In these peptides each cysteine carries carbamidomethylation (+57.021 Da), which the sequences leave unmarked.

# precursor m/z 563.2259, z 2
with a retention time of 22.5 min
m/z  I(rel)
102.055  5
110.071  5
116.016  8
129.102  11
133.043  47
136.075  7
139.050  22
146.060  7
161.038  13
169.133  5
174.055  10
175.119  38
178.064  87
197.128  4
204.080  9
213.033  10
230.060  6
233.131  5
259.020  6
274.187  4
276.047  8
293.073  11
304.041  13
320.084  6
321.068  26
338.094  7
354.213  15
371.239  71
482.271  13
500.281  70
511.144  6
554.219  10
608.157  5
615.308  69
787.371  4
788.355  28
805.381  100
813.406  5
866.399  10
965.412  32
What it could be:
1) CCW(kyn)DEPVR (90%)
Mods: oxidation to kynurenine on W3
Elemental formula: C45H68N14O16S2
Calculated monoisotopic mass: 1124.4379 Da
Bond coverage: 7 of 7
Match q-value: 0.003
Precursor neutral mass: 1124.437 Da
Explained peaks:
* 102.055 = E immonium
* 133.043 = a1
* 169.133 = internal PV-CO
* 175.119 = y1
* 197.128 = internal PV
* 274.187 = y2
* 293.073 = a2
* 321.068 = b2
* 354.213 = y3-NH3
* 371.239 = y3
* 482.271 = y4-H2O
* 500.281 = y4
* 511.144 = b3
* 554.219 = p-H2O++
* 608.157 = b4-H2O
* 615.308 = y5
* 787.371 = y6-H2O
* 788.355 = y6-NH3
* 805.381 = y6
* 965.412 = y7

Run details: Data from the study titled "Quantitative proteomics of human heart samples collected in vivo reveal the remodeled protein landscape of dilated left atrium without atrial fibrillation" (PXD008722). The specimen is from Homo sapiens. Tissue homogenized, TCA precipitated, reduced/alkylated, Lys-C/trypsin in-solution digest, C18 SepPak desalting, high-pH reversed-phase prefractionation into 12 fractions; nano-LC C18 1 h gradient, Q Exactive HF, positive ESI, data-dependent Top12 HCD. Sample details: material: right atrium biopsy; clinical group: mitral valve regurgitation; fraction: 1. The proteins underwent trypsin digestion. The peptide ions were fragmented by HCD.